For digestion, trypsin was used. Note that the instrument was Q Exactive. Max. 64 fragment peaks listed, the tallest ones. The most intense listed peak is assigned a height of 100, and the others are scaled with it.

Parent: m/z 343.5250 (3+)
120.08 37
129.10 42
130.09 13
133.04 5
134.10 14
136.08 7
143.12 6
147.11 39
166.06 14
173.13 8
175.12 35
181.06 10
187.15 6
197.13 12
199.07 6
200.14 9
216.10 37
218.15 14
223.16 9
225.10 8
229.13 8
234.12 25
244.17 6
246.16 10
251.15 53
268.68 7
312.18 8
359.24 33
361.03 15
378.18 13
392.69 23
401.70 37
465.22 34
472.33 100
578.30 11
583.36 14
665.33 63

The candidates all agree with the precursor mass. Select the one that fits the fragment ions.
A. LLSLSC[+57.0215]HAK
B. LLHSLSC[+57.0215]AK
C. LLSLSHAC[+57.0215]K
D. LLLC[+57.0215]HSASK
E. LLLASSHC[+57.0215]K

Best fit: B

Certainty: confident, 99%
Peak annotations: 129.10 = y1-H2O, 130.09 = y1-NH3, 133.04 = Imm-C(cam), 147.11 = y1, 200.14 = y2-H2O, 218.15 = y2, 378.18 = y3, 392.69 = y7-H2O++, 401.70 = y7++, 465.22 = y4, 578.30 = y5, 665.33 = y6